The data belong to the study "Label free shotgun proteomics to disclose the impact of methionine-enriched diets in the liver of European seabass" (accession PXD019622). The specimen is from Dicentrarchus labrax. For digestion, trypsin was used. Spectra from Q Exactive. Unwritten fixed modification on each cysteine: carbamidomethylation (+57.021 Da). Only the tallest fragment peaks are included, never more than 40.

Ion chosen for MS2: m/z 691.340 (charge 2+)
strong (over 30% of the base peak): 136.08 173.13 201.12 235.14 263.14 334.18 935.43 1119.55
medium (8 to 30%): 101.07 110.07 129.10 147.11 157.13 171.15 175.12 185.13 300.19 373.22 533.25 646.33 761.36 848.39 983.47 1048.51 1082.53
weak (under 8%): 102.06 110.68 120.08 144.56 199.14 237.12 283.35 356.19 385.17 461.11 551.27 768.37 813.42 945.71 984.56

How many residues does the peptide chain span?
A total of 12 residues.

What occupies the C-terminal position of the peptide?
Residue: arginine (R).

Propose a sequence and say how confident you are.
1. YVALSSDLCPTR (0.99)

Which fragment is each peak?
175.12: y_1 +R | 373.22: y_3 +PT | 533.25: y_4 +C | 646.33: y_5 +L | 761.36: y_6 +D | 848.39: y_7 +S | 935.43: y_8 +S | 1048.51: y_9 +L | 1119.55: y_10 +A | 263.14: b_2 +YV | 334.18: b_3 +A | 356.19: y_3-NH3 | 551.27: y_10-H2O++ | 235.14: a_2 | 157.13: internal AL-CO | 173.13: internal LS-CO | 185.13: internal AL | 201.12: internal LS | 136.08: imm Y